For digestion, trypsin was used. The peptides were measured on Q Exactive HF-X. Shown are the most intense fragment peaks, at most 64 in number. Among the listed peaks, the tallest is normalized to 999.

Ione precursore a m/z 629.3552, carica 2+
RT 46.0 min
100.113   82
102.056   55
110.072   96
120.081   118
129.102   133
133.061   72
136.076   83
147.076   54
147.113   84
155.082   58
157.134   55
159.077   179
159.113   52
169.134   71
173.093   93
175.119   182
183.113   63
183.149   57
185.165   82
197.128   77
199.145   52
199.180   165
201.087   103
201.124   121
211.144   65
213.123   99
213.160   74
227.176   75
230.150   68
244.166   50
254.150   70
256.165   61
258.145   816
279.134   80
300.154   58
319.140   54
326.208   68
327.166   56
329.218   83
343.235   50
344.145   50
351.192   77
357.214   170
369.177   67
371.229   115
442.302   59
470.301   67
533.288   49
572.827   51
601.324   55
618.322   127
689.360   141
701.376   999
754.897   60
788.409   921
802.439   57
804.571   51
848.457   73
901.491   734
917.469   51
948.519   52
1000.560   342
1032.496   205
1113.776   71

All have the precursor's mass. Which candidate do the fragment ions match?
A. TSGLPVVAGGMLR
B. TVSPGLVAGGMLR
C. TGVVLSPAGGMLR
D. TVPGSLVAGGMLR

Answer: C

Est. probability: 0.99
Fragment matches: 175.119 is y1 | 533.288 is y5 | 701.376 is y7 | 351.192 is y7^2 | 788.409 is y8 | 901.491 is y9 | 1000.560 is y10 | 159.077 is b2 | 258.145 is b3 | 357.214 is b4 | 470.301 is b5 | 230.150 is a3 | 329.218 is a4 | 442.302 is a5 | 183.113 is LS-H2O internal | 185.165 is VL-CO internal | 199.145 is VV internal | 201.124 is LS internal | 213.160 is VL internal | 256.165 is GVV internal